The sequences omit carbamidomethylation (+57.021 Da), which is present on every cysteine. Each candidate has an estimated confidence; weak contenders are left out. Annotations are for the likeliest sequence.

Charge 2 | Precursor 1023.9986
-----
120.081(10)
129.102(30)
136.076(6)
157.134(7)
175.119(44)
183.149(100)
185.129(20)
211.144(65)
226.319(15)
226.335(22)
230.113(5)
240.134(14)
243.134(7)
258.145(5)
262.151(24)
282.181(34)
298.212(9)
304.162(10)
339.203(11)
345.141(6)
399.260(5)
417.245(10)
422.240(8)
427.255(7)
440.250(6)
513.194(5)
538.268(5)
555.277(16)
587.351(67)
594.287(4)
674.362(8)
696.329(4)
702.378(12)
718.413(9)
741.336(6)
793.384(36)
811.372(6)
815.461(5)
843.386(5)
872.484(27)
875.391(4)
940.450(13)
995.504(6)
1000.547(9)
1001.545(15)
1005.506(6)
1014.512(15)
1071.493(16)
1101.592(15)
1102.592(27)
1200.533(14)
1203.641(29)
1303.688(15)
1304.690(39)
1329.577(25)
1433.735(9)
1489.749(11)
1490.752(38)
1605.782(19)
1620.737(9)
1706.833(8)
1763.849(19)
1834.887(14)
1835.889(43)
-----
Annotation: immonium F 120.08, immonium Y 136.08, a_2 157.13, y_1 175.12, b_2 185.13, y_2 262.15, b_3 298.21, a_4 399.26, b_4 427.26, y_6 696.33, b_6 718.41, y_7 793.38, y_14^2 875.39, y_8 940.45, y_9 1071.49, y_10 1200.53, y_11 1329.58, y_13 1620.74
Putative IDs:
  LALEKYEEMFPAFTDSR, 99%
PTMs: none
Molecular formula: C93H139N21O29S
Calculated mass: 2045.9768 Da
Bonds covered: 11 of 16
Protein: Beta-soluble NSF attachment protein (Napb, P85969)
Location: 222-238
Species: Rattus norvegicus
Residues the ladder does not order: L1-A2, K5-Y6, A12-D15

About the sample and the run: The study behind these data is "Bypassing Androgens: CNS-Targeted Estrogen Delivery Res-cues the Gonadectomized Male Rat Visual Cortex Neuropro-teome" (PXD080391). Source organism: Rattus norvegicus. The sample: strain: Brown Norway; material: visual cortex; treatment: orchiectomy. Proteolysis was carried out with trypsin. The instrument was Orbitrap Exploris 480.